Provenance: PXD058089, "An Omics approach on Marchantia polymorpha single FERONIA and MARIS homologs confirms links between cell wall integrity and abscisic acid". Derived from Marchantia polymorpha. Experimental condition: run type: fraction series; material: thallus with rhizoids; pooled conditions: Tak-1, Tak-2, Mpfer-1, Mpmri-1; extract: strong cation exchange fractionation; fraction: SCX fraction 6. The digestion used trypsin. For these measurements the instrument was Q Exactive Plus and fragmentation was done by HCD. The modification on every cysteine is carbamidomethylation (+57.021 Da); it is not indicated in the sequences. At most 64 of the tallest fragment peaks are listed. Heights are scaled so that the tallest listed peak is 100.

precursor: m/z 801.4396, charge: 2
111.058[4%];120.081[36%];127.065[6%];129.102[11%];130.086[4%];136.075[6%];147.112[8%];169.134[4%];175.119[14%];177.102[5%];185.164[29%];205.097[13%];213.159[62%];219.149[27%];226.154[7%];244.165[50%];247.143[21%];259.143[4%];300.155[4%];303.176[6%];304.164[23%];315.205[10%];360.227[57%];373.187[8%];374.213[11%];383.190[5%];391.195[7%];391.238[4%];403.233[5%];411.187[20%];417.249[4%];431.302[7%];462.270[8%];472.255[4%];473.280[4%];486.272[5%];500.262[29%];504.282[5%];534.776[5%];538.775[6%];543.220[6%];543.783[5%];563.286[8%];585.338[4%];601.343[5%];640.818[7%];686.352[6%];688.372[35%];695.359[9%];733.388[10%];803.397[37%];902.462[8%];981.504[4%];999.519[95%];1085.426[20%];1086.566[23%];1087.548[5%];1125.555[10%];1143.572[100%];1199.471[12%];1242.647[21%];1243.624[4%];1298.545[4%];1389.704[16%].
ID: IVFVGSPVN[Deamidated]SQVAQR
Confidence: very strong, 99%
Could also be: none
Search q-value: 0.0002
Order not fixed by the main ion series: I1-V2
Peak annotations:
y11	1143.57
y9	999.52
b2	213.16
b3	360.23
y7	803.40
imm F	120.08
y6	688.37
a2	185.16
y9²⁺	500.26
internal-VF-CO	219.15
internal-FVG	304.16
y12	1242.65
internal-VF	247.14
y13	1389.70
y1	175.12
y3	374.21
y11-H2O	1125.56
y13²⁺	695.36
y8	902.46
y11-H2O²⁺	563.29
internal-FVGS	391.20
y13-H2O²⁺	686.35
y2	303.18
internal-VFVG	403.23
y5	601.34
y10-H2O²⁺	534.78
y10²⁺	543.78
y4	473.28
b6-H2O	585.34
y9-H2O	981.50